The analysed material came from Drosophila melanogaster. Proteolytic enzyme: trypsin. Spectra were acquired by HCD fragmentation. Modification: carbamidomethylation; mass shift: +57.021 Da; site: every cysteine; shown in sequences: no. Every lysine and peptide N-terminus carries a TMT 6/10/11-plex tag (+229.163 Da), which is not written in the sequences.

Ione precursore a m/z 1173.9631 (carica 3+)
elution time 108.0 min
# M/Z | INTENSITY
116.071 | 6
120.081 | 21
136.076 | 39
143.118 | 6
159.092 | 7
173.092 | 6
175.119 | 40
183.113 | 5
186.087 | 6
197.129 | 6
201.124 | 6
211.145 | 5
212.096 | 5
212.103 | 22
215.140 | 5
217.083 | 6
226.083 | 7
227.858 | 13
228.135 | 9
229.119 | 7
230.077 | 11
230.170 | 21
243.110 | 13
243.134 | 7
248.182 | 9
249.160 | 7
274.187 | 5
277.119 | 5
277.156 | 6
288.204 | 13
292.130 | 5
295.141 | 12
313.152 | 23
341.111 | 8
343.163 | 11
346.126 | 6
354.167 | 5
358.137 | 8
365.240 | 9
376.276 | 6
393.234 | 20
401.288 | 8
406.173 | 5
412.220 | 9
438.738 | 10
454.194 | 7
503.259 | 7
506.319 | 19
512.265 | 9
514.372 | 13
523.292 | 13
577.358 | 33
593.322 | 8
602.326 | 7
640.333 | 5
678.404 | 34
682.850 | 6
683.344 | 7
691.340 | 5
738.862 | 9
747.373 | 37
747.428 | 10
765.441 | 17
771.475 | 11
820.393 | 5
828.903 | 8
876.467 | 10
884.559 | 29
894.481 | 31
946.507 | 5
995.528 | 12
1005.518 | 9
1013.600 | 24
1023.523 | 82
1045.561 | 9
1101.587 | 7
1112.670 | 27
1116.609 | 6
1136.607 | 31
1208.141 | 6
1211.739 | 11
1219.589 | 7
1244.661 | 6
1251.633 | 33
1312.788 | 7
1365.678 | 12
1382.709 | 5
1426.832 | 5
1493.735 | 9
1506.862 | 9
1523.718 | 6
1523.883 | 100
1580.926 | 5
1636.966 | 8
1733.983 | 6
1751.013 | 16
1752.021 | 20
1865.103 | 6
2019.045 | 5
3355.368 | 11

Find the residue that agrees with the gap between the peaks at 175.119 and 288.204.
The spacing of 113.085 matches leucine or isoleucine (L/I), whose residue mass is 113.084.

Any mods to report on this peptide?
No, none to report.

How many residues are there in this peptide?
It contains 28 residues.

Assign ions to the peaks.
y1 175.119
y2 288.204
y3 401.288
y4 514.372
y6 771.475
y7 884.559
y8 1013.600
y9 1112.670
y10 1211.739
y11 1312.788
y12 1426.832
y13 1523.883
y14 1636.966
y15 1751.013
b1 393.234
b2 506.319
b3 577.358
b4 678.404
b5 765.441
b6 894.481
b7 1023.523
b8 1136.607
b9 1251.633
b10 1365.678
b11 1493.735
y13-NH3 1506.862
y15-NH3 1733.983
b5-H2O 747.428
b6-H2O 876.467
b7-H2O 1005.518
a1 365.240
a7 995.528
int. AT 173.092
int. TV-H2O 183.113
int. TV 201.124
int. LP 211.145
int. PN 212.103
int. EI-CO 215.140
int. SE 217.083
int. IN 228.135
int. ID 229.119
int. DN 230.077
int. NQ 243.110
int. EI 243.134
int. YI-CO 249.160
int. YI 277.156
int. QY 292.130
int. PNT-H2O 295.141
int. PNT 313.152
int. IDN 343.163
int. SEE 346.126
int. DNQ 358.137
int. NQY 406.173
int. PNTV 412.220
int. PNTVVE 640.333
Imm-Y 136.076
whole tag 230.170
y15 13C 1752.021

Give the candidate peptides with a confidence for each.
YLATSEEIDNQYINLPNTVVELQELILR
P(correct): 99%
Lower-ranked matches: none close

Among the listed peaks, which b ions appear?
b1, b2, b3, b4, b5, b6, b7, b8, b9, b10 and b11.

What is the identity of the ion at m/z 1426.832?
Peak m/z 1426.832 -> y12: the last 12 residues (NTVVELQELILR), charge 1+.